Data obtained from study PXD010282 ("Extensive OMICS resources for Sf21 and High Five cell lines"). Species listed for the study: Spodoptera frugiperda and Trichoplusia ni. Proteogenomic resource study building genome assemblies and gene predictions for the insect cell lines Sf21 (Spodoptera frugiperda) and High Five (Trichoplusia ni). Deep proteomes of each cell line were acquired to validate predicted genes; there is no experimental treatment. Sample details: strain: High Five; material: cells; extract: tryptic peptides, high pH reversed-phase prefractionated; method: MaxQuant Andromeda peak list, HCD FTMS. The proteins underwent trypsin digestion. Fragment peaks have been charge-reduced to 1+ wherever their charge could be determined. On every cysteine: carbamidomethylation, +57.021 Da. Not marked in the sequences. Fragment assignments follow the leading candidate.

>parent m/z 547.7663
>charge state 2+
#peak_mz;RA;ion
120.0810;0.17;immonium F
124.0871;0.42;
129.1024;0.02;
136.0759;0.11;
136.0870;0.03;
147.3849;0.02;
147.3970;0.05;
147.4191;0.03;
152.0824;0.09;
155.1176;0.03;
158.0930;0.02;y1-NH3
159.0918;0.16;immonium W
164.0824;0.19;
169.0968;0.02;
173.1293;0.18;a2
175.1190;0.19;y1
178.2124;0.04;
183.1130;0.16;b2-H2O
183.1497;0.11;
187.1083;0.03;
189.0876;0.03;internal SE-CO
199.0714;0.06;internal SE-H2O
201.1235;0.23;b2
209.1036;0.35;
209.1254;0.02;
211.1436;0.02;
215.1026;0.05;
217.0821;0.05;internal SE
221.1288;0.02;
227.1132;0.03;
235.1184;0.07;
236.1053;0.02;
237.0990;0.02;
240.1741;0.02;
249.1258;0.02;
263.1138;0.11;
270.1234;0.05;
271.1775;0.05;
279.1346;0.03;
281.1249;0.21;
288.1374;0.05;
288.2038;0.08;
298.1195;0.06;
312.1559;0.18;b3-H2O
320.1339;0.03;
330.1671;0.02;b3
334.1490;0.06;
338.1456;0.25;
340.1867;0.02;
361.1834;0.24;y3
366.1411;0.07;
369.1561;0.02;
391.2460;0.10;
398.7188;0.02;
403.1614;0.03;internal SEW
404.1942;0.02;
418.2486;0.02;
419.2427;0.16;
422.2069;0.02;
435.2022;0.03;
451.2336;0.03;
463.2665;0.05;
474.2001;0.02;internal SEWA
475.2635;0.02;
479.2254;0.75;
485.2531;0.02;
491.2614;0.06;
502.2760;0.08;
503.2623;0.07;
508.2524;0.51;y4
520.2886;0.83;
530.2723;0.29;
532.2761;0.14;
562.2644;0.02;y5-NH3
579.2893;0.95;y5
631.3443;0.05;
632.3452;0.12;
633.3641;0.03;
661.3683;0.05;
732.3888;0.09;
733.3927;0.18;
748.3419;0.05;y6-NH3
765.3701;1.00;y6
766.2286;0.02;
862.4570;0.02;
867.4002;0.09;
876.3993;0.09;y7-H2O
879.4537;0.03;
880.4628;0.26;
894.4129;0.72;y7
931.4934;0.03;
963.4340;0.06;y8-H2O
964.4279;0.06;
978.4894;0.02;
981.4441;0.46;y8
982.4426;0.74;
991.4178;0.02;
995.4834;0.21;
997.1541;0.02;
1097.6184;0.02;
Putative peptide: LSEWAFGER (confidence 99%)
PTMs: none; Elemental formula: C50H71N13O15; Calculated mass: 1093.5193 Da; Share of listed intensity explained: 42%; Bond coverage: 7 of 8; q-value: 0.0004; Measured neutral mass: 1093.518 Da